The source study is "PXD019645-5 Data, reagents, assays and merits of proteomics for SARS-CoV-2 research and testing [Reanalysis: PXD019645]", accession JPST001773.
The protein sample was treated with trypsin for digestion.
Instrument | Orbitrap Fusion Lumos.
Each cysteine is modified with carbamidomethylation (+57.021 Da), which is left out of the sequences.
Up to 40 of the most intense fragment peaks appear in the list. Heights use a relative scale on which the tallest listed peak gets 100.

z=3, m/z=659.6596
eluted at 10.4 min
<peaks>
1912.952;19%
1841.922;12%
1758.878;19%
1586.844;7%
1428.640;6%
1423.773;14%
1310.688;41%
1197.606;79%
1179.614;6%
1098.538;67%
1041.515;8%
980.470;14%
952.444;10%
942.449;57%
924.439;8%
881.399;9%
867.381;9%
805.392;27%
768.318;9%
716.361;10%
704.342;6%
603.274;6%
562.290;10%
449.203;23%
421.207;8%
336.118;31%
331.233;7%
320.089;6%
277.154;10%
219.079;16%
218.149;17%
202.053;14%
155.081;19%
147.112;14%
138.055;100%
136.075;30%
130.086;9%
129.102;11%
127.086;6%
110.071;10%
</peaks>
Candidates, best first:
1. AM(ox)GDYLIVGVHTDEEIAK [confident, 99%]
Modifications: oxidation on M2 | Monoisotopic mass: 1975.9561 Da | Mass error: +0.4 ppm | Bond coverage: 13 of 17 | Neutral mass: 1975.957 Da | Order taken from the database: A1-M2, G3-D4, D13-E15
Peaks accounted for:
<peaks>
1912.952;19% <n/a>
1841.922;12% <y17-CH4SO>
1758.878;19% <y16>
1586.844;7% <y14>
1428.640;6% <n/a>
1423.773;14% <y13>
1310.688;41% <y12>
1197.606;79% <y11>
1179.614;6% <n/a>
1098.538;67% <y10>
1041.515;8% <y9>
980.470;14% <n/a>
952.444;10% <n/a>
942.449;57% <y8>
924.439;8% <y8-H2O>
881.399;9% <n/a>
867.381;9% <n/a>
805.392;27% <y7>
768.318;9% <n/a>
716.361;10% <b7-CH4SO>
704.342;6% <y6>
603.274;6% <b6-CH4SO>
562.290;10% <n/a>
449.203;23% <internal-GDYL>
421.207;8% <n/a>
336.118;31% <internal-GDY>
331.233;7% <y3>
320.089;6% <internal-M(ox)GD>
277.154;10% <internal-YL>
219.079;16% <b2>
218.149;17% <y2>
202.053;14% <n/a>
155.081;19% <b2-CH4SO>
147.112;14% <y1>
138.055;100% <n/a>
136.075;30% <Imm-Y>
130.086;9% <y1-NH3>
129.102;11% <y1-H2O>
127.086;6% <n/a>
110.071;10% <Imm-H>
</peaks>